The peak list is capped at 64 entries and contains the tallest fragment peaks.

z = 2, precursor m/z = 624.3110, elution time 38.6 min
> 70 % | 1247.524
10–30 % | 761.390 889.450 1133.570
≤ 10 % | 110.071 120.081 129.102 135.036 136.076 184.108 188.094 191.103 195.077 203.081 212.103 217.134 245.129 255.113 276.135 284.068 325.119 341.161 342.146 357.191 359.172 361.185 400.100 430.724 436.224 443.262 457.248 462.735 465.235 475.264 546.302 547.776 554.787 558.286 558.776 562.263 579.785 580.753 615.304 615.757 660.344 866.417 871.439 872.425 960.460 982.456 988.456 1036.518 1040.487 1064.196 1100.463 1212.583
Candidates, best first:
1. NPFQTNARGATA - 0.99
Modified residues: none
Bonds covered: 10 of 11
Taxon: Homo sapiens
Neutral mass: 1246.607 Da
Peak annotations: 191.103 y2 +TA, 475.264 y5 +RGA, 546.302 y6 +A, 660.344 y7 +N, 761.390 y8 +T, 889.450 y9 +Q, 1036.518 y10 +F, 1133.570 y11 +P, 212.103 b2 +NP, 359.172 b3 +F, 465.235 b8++, 579.785 b11++ +GAT, 457.248 y5-H2O, 871.439 y9-H2O, 872.425 y9-NH3, 436.224 y9-H2O++, 558.286 y11-H2O++, 558.776 y11-NH3++, 195.077 b2-NH3, 341.161 b3-H2O, 342.146 b3-NH3, 1040.487 b10-NH3, 184.108 a2, 615.304 prec-H2O++, 217.134 internal PF-CO, 245.129 internal PF, 276.135 internal FQ, 120.081 F immonium

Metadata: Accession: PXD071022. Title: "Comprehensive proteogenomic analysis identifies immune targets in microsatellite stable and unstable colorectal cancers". The origin of the sample is Homo sapiens. The sample: material: primary tumor tissue (colon); clinical group: colorectal adenocarcinoma; extract: HLA class I peptides (W6/32 immunoprecipitation). The spectra come from peptides that were not subjected to protease digestion. Instrument | Orbitrap Ascend.